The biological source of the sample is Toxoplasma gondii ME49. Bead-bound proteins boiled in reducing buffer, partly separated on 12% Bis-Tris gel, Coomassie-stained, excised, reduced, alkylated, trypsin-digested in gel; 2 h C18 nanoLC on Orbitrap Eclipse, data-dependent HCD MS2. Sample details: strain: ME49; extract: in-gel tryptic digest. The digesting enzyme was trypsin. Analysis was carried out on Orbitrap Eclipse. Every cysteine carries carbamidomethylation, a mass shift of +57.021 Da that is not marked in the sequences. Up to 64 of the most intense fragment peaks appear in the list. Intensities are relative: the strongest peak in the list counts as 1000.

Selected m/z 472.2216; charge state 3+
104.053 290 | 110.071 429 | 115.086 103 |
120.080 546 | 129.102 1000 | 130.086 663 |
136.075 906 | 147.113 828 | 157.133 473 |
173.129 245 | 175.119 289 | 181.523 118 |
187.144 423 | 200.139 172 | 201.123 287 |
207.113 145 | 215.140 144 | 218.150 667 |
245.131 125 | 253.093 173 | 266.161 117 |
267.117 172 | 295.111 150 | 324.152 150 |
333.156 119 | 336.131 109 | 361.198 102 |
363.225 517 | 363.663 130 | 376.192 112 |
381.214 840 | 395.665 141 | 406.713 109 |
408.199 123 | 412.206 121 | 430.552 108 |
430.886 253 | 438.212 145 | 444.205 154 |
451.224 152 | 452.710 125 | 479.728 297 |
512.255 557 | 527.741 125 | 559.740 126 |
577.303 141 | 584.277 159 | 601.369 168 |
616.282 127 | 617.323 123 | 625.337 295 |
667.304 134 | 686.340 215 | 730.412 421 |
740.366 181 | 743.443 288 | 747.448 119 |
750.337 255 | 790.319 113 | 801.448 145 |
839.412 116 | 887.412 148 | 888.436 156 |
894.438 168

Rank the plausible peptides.
M[+15.9949]DHKFDLMYAK
Conf.: near certain, 99%

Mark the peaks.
[(129.102, "y1-H2O"), (136.075, "imm(Y)"), (381.214, "y3"), (147.113, "y1"), (218.150, "y2"), (130.086, "y1-NH3"), (512.255, "y4"), (120.080, "imm(F)"), (110.071, "imm(H)"), (625.337, "y5"), (104.053, "imm(M)"), (201.123, "y2-NH3"), (740.366, "y6"), (253.093, "internal DH"), (200.139, "y2-H2O"), (267.117, "internal MY-CO"), (295.111, "internal MY"), (395.665, "b6++"), (245.131, "internal LM"), (408.199, "internal LMY"), (266.161, "internal HK"), (790.319, "b6"), (336.131, "b3-CH4SO")]

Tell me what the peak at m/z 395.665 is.
mz=395.665; ion=b6++; description=the first 6 residues (MDHKFD), charge 2+

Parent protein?
Tubulin alpha chain (P10873), residues 391 to 401.